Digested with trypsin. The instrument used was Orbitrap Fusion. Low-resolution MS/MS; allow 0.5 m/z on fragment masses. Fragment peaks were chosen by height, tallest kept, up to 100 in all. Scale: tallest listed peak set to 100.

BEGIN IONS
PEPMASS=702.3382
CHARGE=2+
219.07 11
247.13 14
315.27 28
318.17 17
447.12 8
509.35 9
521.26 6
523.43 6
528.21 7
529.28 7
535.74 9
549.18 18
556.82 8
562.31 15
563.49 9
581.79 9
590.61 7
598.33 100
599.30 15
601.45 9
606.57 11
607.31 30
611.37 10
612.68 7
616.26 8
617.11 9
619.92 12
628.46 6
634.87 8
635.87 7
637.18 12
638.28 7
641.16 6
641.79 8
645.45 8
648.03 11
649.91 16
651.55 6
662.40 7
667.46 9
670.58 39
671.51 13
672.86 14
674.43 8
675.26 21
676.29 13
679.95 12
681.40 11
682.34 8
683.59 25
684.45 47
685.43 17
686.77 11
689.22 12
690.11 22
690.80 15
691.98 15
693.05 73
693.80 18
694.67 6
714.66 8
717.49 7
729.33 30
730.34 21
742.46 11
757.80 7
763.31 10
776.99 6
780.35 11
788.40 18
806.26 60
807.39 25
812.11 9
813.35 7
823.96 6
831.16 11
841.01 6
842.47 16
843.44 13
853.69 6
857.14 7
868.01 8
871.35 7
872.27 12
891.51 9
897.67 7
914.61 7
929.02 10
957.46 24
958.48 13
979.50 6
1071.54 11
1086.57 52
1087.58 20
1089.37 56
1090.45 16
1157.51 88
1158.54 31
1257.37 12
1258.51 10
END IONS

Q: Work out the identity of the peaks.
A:
| m/z | ion |
|---|---|
| 315.27 | y3 +PAK |
| 598.33 | y5 +PW |
| 729.33 | y6 +M |
| 842.47 | y7 +L |
| 957.46 | y8 +D |
| 1086.57 | y9 +E |
| 1157.51 | y10 +A |
| 247.13 | b2 +M(+15.99)V |
| 318.17 | b3 +A |
| 447.12 | b4 +E |
| 562.31 | b5 +D |
| 675.26 | b6 +L |
| 806.26 | b7 +M |
| 1089.37 | b9 +PW |
| 788.40 | b7-H2O |
| 219.07 | a2 |
| 693.05 | p-H2O^2 |
| 599.30 | y5 13C |
| 807.39 | b7 13C |
| 958.48 | y8 13C |
| 1087.58 | y9 13C |
| 1090.45 | b9 13C |
| 1158.54 | y10 13C |

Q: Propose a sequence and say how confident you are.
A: M(+15.99)VAEDLMPWPAK, very high, 99%

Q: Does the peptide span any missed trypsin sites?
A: No missed sites.

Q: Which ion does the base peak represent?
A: The annotation at m/z 598.33 is y5, which stands for the last 5 residues (PWPAK), charge 1+.